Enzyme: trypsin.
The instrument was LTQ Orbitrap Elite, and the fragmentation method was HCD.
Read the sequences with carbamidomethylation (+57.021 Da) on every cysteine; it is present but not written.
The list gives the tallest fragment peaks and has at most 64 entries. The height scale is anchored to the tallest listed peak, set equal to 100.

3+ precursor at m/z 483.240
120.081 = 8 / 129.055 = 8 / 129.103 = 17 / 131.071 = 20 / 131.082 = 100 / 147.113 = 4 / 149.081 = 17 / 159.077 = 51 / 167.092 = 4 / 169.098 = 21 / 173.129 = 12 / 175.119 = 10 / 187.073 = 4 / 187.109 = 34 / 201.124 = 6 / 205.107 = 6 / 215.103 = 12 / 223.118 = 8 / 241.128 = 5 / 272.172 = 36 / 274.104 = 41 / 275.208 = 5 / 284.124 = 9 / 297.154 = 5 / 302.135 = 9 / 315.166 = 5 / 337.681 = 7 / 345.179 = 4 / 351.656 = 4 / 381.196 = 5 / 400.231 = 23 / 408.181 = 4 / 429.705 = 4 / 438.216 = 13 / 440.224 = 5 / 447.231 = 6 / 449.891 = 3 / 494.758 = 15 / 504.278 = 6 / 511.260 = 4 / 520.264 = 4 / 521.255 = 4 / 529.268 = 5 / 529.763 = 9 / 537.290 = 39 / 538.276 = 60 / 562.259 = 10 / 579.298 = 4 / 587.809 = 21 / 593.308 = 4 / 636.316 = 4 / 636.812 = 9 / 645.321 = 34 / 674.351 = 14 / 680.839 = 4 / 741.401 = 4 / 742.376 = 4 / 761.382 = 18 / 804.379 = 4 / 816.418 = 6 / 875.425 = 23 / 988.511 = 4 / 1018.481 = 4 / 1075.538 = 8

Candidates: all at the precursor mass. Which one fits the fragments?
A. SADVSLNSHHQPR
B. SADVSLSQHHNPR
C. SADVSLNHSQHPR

It's A: SADVSLNSHHQPR.

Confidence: 99%
Peak assignments: 131.082 = a2; 159.077 = b2; 169.098 = internal VS-H2O; 173.129 = internal SL-CO; 175.119 = y1; 187.073 = internal AD; 187.109 = internal VS; 201.124 = internal SL; 215.103 = internal DV; 272.172 = y2; 274.104 = b3; 284.124 = internal DVS-H2O; 297.154 = internal SLN-H2O; 302.135 = internal DVS; 315.166 = internal SLN; 337.681 = y5++; 381.196 = y6++; 400.231 = y3; 429.705 = y7-NH3++; 438.216 = y7++; 494.758 = y8++; 520.264 = y4-NH3; 529.268 = y9-H2O++; 529.763 = y9-NH3++; 537.290 = y4; 538.276 = y9++; 579.298 = y10-NH3++; 587.809 = y10++; 636.316 = y11-H2O++; 636.812 = y11-NH3++; 645.321 = y11++; 674.351 = y5; 680.839 = y12++; 761.382 = y6; 875.425 = y7; 988.511 = y8; 1075.538 = y9